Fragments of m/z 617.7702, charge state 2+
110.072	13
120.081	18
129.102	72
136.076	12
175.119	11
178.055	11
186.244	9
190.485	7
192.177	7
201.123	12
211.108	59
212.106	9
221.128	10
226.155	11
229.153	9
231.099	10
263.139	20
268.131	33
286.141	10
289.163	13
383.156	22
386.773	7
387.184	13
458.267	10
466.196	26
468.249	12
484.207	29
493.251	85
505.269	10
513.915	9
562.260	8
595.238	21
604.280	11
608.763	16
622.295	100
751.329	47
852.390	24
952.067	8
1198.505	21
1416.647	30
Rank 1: LN[-17.0265]GDTEEGFNR
Posterior probability: 0.75
Also possible: none close
Observed mass: 1233.526 Da
Peak assignments:
622.295: y(5)
493.251: y(4)
211.108: b(2)
751.329: y(6)
268.131: b(3)
484.207: b(5)
466.196: b(5)-H2O
852.390: y(7)
383.156: b(4)
595.238: b(6)-H2O
120.081: Imm-F
608.763: precursor-H2O++
289.163: y(2)
175.119: y(1)
604.280: y(5)-H2O
231.099: int(TE)

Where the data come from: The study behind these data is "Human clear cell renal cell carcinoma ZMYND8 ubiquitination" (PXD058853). Species: Homo sapiens. The study asks how the ubiquitin ligase adaptor SPOP modifies ZMYND8 in clear cell renal cell carcinoma and drives mTOR inhibitor resistance. For this dataset, tagged ZMYND8 was co-expressed with ubiquitin and SPOP in 293T cells and immunopurified (anti-HA or anti-Flag) to map ubiquitination sites. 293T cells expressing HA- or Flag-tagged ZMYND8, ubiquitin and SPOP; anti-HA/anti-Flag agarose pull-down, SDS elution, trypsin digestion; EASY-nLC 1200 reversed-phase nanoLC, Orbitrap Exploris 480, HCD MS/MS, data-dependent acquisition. The sample: strain: HEK293T; material: cell lysate immunoprecipitate; genotype: overexpression of tagged ZMYND8, ubiquitin and SPOP. For digestion, trypsin was used. The peak lists were processed by MaxQuant, which moves fragments of known charge to their 1+ m/z.